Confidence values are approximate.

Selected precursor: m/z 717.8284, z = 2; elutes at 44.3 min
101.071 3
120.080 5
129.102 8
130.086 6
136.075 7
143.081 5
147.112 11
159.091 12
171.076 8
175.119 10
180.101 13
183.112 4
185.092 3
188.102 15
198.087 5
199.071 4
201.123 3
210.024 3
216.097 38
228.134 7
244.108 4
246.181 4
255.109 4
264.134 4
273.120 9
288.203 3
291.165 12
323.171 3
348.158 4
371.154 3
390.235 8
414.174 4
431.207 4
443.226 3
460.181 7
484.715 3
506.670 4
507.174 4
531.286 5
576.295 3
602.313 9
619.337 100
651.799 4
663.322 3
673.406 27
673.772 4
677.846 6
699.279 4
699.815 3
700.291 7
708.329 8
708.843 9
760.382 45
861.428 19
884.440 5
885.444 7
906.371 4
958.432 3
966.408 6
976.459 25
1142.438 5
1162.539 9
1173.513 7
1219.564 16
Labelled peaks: 147.112 y1, 291.165 y3, 390.235 y4, 576.295 y6, 663.322 y7, 760.382 y8, 861.428 y9, 976.459 y10, 1162.539 y11, 1219.564 y12, 216.097 b2, 273.120 b3, 129.102 y1-H2O, 130.086 y1-NH3, 958.432 y10-H2O, 651.799 y13-H2O++, 198.087 b2-H2O, 199.071 b2-NH3, 255.109 b3-H2O, 188.102 a2, 185.092 PS internal, 244.108 GW internal, 371.154 PSGE internal, 460.181 TGWD internal, 159.091 Imm-W
Top hit: NTGWDTPSGEVGSK, confident
Mods: none | Chemical formula: C60H91N17O24 | Matched intensity: 46% | Bond coverage: 10 of 13 | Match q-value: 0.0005 | Protein's organism: Marchantia polymorpha | Neutral mass: 1433.642 Da | Order not shown by the fragments: N1-T2, G9-E10, G12-S13

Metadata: Species sampled: Marchantia polymorpha. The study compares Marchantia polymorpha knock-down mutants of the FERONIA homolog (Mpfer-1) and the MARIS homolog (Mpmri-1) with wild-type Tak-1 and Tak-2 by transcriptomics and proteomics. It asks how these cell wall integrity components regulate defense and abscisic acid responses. Sample details: run type: fraction series; material: thallus with rhizoids; pooled conditions: Tak-1, Tak-2, Mpfer-1, Mpmri-1; extract: strong cation exchange fractionation; fraction: SCX fraction 5. The proteins underwent trypsin digestion. The instrument in this experiment was Q Exactive Plus; ions were fragmented by HCD.